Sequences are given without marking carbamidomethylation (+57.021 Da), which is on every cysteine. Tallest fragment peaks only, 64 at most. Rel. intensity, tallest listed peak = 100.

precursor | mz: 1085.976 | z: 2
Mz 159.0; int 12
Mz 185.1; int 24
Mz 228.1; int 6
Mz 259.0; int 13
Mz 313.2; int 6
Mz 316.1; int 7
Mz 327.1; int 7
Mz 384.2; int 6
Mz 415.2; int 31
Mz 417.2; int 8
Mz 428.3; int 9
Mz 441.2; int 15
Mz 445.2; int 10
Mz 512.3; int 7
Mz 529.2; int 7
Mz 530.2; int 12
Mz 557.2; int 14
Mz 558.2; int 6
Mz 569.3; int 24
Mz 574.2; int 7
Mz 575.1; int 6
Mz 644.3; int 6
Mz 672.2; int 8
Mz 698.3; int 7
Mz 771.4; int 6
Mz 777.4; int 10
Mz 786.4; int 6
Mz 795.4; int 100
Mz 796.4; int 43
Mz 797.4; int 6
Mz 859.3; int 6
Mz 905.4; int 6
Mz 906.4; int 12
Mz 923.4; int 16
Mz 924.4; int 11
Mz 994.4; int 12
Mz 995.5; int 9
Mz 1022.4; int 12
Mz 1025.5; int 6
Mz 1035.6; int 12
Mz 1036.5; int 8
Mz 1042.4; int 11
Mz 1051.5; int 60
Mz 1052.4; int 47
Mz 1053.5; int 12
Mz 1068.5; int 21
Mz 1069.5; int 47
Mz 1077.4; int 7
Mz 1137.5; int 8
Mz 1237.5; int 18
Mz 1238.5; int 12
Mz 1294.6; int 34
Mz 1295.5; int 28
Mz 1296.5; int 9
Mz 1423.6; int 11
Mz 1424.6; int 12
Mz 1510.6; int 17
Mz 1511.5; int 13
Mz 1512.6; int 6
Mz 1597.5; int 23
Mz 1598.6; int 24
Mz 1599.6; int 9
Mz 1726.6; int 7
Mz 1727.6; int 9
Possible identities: {"SGNWESSEGWGAQPEGAGAQR[+10.0083]": "99%"}
PTMs: a heavy SILAC label on R21
Calculated monoisotopic mass: 2169.9339 Da
Intensity explained: 72%
Bonds covered: 19 of 20
Protein: Sorting nexin-9 (SNX9, Q9Y5X1)
Residues: 116-136
Neutral mass: 2169.937 Da
Order taken from the database: G2-N3
Matched peaks:
185.1: y1+
313.2: y2+
384.2: y3+
441.2: y4+
512.3: y5+
569.3: y6+
698.3: y7+
795.4: y8+
923.4: y9+
994.4: y10+
1051.5: y11+
1237.5: y12+
1294.6: y13+
1423.6: y14+
1510.6: y15+
1597.5: y16+
1726.6: y17+
1042.4: y20++
259.0: b3+
445.2: b4+
574.2: b5+
905.4: y9-H2O+
557.2: b5-NH3+
644.3: b6-NH3+
859.3: b8-H2O+
417.2: a4+
906.4: y9-NH3+ or a9+
159.0: imm(W)
558.2: b5-NH3+ isotope
796.4: y8+ isotope
924.4: y9+ isotope
995.5: y10+ isotope
1052.4: y11+ isotope
1238.5: y12+ isotope
1295.5: y13+ isotope
1424.6: y14+ isotope
1511.5: y15+ isotope
1598.6: y16+ isotope
1727.6: y17+ isotope

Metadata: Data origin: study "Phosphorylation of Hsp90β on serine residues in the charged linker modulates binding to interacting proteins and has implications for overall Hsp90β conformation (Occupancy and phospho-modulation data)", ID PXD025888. Sample organism: Homo sapiens. The instrument was Orbitrap Fusion. Expect fragment mass errors of up to 0.5 m/z.